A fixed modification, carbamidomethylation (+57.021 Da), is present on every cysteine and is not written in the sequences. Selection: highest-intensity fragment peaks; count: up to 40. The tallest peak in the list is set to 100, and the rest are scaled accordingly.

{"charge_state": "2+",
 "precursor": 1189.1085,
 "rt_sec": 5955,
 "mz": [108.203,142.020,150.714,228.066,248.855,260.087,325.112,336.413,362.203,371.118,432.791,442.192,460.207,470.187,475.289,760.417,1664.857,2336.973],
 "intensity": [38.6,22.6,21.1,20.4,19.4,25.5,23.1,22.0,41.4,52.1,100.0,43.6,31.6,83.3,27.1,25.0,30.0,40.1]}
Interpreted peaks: y4 = 362.203; y5 +L = 475.289; y8 +ADV = 760.417
Ranked matches:
#1 LDTFRGVAFVGGFSYADVLGSAK [low]

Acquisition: Sample origin: Mus musculus. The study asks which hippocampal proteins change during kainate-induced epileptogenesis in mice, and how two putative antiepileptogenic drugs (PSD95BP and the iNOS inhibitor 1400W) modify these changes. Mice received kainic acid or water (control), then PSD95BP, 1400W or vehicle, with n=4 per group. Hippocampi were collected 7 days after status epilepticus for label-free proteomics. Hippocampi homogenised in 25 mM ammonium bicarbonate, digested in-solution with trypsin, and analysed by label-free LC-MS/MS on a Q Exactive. Experimental condition: strain: C57BL/6J; material: hippocampus; time: 7 days after status epilepticus induction. Proteins were proteolysed with trypsin. The instrument in this experiment was Q Exactive.